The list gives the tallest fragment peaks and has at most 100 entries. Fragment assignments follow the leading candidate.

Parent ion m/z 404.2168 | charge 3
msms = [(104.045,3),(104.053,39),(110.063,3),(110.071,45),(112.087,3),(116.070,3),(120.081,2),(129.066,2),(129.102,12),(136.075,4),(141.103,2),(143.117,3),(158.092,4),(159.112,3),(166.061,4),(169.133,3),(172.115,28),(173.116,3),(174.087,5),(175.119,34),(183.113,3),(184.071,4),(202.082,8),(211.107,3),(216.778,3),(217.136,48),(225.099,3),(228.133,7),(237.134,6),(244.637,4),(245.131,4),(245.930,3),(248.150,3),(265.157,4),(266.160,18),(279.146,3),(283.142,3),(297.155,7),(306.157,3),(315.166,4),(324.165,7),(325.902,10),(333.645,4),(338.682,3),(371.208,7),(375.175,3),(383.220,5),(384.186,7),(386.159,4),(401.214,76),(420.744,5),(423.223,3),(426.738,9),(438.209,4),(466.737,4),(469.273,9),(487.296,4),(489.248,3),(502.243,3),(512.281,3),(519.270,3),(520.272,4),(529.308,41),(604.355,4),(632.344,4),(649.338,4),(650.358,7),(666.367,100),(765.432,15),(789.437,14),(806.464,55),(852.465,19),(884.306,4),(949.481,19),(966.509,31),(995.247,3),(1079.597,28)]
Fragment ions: [(104.053, "imm. M"), (110.071, "imm. H"), (112.087, "imm. R-NH3"), (158.092, "y(1)-NH3"), (174.087, "internal NS-CO"), (175.119, "y(1)"), (184.071, "internal NS-H2O"), (202.082, "internal NS"), (217.136, "a(2)"), (228.133, "internal LN"), (237.134, "internal VH"), (245.131, "b(2)"), (265.157, "y(4) 2+"), (266.160, "internal HK"), (297.155, "internal LNS-H2O"), (306.157, "internal SVH-H2O"), (315.166, "internal LNS"), (324.165, "internal SVH"), (383.220, "y(6) 2+"), (384.186, "y(3)-NH3"), (401.214, "y(3)"), (426.738, "y(7) 2+"), (438.209, "internal NSVH"), (512.281, "y(4)-NH3"), (529.308, "y(4)"), (649.338, "y(5)-NH3"), (666.367, "y(5)"), (765.432, "y(6)"), (852.465, "y(7)"), (949.481, "y(8)-NH3"), (966.509, "y(8)"), (1079.597, "y(9)")]
Proposed peptide: MLNSVHKPER (firm)
Theoretical neutral mass: 1209.6288 Da; Error: -0.2 ppm; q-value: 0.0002; Measured neutral mass: 1209.629 Da

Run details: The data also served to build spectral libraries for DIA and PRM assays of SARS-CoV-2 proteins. Cleavage enzyme: trypsin. Acquisition instrument: Orbitrap Fusion Lumos.